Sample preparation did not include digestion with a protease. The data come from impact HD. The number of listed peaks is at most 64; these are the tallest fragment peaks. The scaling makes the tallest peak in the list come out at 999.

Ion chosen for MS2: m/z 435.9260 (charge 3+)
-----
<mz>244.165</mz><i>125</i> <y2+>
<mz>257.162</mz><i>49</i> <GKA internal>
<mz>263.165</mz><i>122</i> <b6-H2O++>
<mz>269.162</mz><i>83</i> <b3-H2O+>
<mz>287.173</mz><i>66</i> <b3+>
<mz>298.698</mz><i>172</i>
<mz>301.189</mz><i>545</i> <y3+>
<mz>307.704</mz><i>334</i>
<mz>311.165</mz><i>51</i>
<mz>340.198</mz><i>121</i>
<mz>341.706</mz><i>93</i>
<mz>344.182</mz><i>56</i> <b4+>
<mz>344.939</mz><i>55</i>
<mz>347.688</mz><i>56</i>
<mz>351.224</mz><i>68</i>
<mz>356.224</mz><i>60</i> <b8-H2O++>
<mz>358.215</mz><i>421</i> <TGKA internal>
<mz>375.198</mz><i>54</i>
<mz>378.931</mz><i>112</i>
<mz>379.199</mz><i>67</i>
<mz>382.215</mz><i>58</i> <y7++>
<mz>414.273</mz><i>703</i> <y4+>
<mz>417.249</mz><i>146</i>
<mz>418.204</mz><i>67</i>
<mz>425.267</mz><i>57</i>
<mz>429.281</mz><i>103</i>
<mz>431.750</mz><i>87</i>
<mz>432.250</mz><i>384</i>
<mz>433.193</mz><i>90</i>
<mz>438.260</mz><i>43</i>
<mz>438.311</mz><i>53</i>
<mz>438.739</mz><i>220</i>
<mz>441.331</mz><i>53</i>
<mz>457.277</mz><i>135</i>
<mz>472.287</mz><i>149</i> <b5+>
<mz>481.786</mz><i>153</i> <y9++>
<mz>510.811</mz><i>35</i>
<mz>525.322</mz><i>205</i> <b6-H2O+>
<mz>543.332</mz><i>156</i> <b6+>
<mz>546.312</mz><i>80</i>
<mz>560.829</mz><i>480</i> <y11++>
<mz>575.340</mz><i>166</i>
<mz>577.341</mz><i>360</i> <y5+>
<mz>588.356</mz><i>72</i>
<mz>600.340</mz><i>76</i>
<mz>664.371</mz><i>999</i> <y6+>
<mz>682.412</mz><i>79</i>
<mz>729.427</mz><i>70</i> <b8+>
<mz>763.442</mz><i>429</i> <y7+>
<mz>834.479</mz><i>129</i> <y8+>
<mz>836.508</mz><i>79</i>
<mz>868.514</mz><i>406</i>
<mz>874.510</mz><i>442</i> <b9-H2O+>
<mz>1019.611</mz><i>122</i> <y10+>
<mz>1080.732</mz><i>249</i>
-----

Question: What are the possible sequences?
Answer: GKTGKAVSYLGPK
Confidence: high
Other candidates: nothing close

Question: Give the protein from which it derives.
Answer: Copper transport protein ATOX1 (Cadr_000004922, A0A5N4ECW3), residues 71 to 83.

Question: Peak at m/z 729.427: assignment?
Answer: Assignment for m/z 729.427: b8+, i.e. the first 8 residues (GKTGKAVS), charge 1+.

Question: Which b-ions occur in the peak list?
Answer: b3, b4, b5, b6 and b8.